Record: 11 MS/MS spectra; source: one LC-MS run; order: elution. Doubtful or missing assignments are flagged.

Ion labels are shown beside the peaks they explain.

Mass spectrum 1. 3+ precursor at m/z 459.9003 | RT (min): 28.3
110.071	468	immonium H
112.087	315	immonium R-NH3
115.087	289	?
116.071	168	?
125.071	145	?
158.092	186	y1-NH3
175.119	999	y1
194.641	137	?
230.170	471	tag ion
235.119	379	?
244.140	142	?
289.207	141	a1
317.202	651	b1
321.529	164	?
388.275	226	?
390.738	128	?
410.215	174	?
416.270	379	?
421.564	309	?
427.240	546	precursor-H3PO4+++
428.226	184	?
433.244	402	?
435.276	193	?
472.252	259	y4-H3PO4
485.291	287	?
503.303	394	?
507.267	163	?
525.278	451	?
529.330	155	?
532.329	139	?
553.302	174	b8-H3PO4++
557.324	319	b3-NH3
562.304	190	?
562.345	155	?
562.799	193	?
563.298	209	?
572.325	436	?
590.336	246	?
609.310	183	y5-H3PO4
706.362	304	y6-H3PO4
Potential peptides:
- [TMT6plex]-STRPHS[Phospho]LDR - 99%
Monoisotopic mass: 1376.6765 Da
Order not fixed by the main ion series: T2-D8

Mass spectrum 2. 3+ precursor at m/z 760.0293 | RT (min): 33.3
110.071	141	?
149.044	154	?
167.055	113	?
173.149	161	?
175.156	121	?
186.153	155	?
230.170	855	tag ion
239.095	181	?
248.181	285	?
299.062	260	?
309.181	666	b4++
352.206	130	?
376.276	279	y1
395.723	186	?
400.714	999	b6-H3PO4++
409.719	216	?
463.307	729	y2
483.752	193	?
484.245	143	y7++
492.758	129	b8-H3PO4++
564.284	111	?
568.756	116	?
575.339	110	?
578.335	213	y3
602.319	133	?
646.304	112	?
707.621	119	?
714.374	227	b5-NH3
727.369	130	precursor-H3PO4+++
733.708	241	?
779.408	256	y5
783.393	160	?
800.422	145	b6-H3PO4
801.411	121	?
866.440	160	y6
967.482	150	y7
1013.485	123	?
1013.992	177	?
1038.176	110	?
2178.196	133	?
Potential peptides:
- [TMT6plex]-SSGRNS[Phospho]PSAASTSSNDSK[TMT6plex] - 70%
- [TMT6plex]-SSGRNSPS[Phospho]AASTSSNDSK[TMT6plex] - 25%
Same sequence; the site is what is uncertain.

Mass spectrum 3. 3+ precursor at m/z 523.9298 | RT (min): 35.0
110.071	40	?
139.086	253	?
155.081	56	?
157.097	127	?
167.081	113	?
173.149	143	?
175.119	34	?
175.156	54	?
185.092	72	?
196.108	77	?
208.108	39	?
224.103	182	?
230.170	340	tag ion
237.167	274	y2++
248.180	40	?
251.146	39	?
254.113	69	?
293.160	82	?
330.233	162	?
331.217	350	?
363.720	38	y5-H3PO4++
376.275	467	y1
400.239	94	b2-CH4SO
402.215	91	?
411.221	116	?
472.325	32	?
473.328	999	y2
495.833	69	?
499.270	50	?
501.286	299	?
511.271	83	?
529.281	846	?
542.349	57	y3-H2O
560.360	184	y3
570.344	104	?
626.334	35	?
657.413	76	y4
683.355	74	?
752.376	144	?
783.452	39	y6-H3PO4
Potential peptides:
- [TMT6plex]-M[Oxidation]SQPGS[Phospho]PSPK[TMT6plex] - 95%
Monoisotopic mass: 1568.7675 Da
Order not fixed by the main ion series: M1-S6

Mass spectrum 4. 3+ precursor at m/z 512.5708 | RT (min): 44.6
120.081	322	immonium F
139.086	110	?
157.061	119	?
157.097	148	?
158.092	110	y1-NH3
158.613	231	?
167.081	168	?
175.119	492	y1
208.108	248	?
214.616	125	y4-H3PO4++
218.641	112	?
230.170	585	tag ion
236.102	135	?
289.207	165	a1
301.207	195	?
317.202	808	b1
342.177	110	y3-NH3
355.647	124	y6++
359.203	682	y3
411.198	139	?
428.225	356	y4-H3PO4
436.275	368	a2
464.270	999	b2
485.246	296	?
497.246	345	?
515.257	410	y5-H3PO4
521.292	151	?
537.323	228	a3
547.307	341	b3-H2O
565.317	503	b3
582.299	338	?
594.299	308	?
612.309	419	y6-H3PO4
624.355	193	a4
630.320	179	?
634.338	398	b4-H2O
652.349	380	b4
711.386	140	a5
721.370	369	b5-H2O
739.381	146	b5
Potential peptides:
- [TMT6plex]-SFTSSSPSS[Phospho]PSR - 95%
Monoisotopic mass: 1534.6868 Da
Order not fixed by the main ion series: P7-S9, P10-S11

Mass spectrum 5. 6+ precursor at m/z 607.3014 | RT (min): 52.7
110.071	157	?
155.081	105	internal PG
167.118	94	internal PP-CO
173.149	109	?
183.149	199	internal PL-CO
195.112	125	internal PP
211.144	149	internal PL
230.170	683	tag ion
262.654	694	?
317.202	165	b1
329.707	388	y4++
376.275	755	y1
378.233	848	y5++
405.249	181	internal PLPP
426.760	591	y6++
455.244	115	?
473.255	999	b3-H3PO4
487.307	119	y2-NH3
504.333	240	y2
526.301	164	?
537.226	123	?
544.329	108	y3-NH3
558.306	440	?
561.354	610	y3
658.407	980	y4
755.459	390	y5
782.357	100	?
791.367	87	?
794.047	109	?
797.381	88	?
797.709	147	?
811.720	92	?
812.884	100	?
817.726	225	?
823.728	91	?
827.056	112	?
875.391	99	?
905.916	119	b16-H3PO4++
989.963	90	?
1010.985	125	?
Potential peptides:
- [TMT6plex]-SSS[Phospho]PAGETEGDREPQARPGEGTAPLPPPGQK[TMT6plex] - 70%
- [TMT6plex]-SS[Phospho]SPAGETEGDREPQARPGEGTAPLPPPGQK[TMT6plex] - 20%
Same sequence; the site is what is uncertain.

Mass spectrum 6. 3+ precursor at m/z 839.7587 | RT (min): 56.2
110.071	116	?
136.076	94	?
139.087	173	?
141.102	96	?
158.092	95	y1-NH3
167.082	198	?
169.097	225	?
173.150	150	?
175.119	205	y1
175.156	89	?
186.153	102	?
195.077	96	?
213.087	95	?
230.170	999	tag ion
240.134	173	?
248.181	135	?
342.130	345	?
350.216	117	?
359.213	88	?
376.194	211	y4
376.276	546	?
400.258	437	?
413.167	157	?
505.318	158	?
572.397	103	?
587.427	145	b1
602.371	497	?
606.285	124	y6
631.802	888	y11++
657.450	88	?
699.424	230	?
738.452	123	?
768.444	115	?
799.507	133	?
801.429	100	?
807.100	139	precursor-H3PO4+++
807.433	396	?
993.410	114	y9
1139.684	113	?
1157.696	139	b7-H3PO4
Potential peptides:
- [TMT6plex]-K[TMT6plex]SS[Phospho]SLVDIREEETEGGSR - 40%
- [TMT6plex]-K[TMT6plex]S[Phospho]SSLVDIREEETEGGSR - 30%
- [TMT6plex]-K[TMT6plex]SSS[Phospho]LVDIREEETEGGSR - 20%
Same sequence; the site is what is uncertain.

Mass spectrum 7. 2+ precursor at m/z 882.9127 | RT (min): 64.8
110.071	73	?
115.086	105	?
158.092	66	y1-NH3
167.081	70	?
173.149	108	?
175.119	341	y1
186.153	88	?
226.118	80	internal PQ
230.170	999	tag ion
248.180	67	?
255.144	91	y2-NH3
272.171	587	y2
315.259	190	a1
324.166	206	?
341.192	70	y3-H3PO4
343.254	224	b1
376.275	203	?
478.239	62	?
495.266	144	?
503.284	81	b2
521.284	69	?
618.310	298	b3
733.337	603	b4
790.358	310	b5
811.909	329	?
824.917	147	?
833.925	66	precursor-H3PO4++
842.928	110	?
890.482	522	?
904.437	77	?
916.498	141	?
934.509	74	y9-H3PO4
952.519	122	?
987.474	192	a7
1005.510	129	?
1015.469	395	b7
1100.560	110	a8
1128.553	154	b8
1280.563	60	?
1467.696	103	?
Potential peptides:
- [TMT6plex]-LC[Carbamidomethyl]DDGPQLPTS[Phospho]PR - 98%
Monoisotopic mass: 1763.8116 Da
Order not fixed by the main ion series: P6-Q7, P9-S11

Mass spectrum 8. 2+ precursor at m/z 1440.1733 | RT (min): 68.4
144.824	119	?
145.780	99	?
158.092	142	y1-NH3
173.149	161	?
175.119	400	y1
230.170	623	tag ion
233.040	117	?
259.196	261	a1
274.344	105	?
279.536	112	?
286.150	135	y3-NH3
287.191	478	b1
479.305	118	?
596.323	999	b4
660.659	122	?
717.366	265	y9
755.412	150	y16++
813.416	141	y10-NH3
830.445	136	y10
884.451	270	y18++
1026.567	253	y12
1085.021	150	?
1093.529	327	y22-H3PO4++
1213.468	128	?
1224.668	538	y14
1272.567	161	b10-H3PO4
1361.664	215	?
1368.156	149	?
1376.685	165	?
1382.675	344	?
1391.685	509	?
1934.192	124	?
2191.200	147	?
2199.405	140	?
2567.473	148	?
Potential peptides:
- [TMT6plex]-GPPDFSS[Phospho]DEEREPTPVLGSGAAAAGR - 55%
- [TMT6plex]-GPPDFS[Phospho]SDEEREPTPVLGSGAAAAGR - 35%
Same sequence; the site is what is uncertain.

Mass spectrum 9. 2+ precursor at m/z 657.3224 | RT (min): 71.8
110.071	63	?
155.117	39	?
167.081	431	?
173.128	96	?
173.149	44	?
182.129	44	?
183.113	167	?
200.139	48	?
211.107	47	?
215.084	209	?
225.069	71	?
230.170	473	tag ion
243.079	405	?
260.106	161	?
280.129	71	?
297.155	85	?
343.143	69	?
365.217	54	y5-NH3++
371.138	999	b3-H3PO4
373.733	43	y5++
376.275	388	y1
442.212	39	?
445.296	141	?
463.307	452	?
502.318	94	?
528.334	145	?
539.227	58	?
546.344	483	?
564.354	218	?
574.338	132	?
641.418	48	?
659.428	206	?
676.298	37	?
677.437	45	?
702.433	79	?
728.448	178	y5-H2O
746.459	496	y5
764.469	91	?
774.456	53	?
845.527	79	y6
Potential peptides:
- [Acetyl]-T[Phospho]MNVLEAGK[TMT6plex] - 90%
Monoisotopic mass: 1312.6301 Da
Order not fixed by the main ion series: T1-N3, L5-G8

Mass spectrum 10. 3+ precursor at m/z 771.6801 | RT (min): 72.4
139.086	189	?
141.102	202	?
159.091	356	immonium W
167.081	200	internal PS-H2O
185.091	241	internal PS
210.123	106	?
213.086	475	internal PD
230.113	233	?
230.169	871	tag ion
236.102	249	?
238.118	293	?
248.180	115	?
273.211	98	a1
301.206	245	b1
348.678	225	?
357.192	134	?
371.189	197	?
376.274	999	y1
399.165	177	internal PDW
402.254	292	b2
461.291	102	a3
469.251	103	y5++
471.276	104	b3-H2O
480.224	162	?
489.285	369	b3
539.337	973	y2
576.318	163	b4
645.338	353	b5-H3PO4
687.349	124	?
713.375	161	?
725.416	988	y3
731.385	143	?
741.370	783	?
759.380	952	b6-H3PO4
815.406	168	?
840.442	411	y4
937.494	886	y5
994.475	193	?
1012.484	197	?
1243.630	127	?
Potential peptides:
- [TMT6plex]-ATSSS[Phospho]NPSS[Phospho]PAPDWYK[TMT6plex] - 75%
- [TMT6plex]-ATSSS[Phospho]NPS[Phospho]SPAPDWYK[TMT6plex] - 15%
Same sequence; the site is what is uncertain.

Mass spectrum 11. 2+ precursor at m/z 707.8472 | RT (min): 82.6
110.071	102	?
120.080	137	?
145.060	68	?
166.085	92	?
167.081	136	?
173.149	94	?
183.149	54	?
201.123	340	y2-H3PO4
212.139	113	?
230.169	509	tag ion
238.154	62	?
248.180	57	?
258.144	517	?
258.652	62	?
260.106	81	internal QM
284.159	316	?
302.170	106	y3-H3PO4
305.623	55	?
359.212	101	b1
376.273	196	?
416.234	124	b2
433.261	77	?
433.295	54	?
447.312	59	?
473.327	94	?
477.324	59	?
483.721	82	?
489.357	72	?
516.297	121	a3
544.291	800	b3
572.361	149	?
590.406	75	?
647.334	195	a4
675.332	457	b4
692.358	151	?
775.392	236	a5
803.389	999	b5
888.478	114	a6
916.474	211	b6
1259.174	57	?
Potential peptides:
- [TMT6plex]-EGQMQLVTS[Phospho]L - 90%
- [TMT6plex]-EGQMQLVT[Phospho]SL - 5%
Same sequence; the site is what is uncertain.
Monoisotopic mass: 1413.6778 Da
Order not fixed by the main ion series: V7-L10

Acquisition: The sample was obtained from Homo sapiens. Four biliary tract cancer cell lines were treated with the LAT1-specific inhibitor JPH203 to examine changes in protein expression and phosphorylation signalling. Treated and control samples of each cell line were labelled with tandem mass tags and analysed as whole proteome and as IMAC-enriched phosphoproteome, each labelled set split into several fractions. The sample: strain: HuCCT1; material: biliary tract cancer cells; extract: IMAC phosphopeptide enrichment. Proteins were subjected to digestion with trypsin. MS used: Q Exactive.